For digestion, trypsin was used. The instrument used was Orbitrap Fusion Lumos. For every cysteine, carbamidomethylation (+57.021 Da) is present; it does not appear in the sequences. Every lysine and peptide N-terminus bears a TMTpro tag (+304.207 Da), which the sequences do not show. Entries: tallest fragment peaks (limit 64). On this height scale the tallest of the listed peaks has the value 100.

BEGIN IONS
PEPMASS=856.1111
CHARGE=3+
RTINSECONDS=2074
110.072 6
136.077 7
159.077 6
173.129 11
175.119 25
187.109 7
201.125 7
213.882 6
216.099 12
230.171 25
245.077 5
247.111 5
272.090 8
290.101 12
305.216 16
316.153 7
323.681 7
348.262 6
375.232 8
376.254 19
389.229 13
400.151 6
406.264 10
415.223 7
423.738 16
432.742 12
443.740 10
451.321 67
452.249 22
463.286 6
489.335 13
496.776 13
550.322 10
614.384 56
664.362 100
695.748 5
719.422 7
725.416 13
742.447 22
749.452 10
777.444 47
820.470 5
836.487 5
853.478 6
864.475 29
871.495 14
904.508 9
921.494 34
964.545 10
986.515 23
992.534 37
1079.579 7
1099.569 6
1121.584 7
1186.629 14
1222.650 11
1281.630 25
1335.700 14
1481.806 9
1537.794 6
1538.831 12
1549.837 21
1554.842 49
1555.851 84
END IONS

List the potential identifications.
TGSNISGASSDVSLDEQYK 99%

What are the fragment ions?
664.362 b4, 451.321 y1, 614.384 y2, 777.444 b5, 992.534 b8, 921.494 b7, 864.475 b6, 1281.630 b11, 986.515 y5, 742.447 y3, 305.216 intact tag, 871.495 y4, 1186.629 y7, 725.416 y3-17, 216.099 int SGA, 290.101 int SSD, 173.129 int IS-28, 749.452 a5, 550.322 b3, 964.545 a8, 406.264 b1, 272.090 int SSD-18, 187.109 int VS, 316.153 int SLD, 1079.579 b9, 201.125 int IS, 136.077 imm Y, 415.223 int DVSL, 853.478 y4-18, 463.286 b2, 159.077 int AS, 836.487 a6, 245.077 int DE

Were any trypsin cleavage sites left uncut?
Count: 0.

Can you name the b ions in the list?
b1, b2, b3, b4, b5, b6, b7, b8, b9 and b11.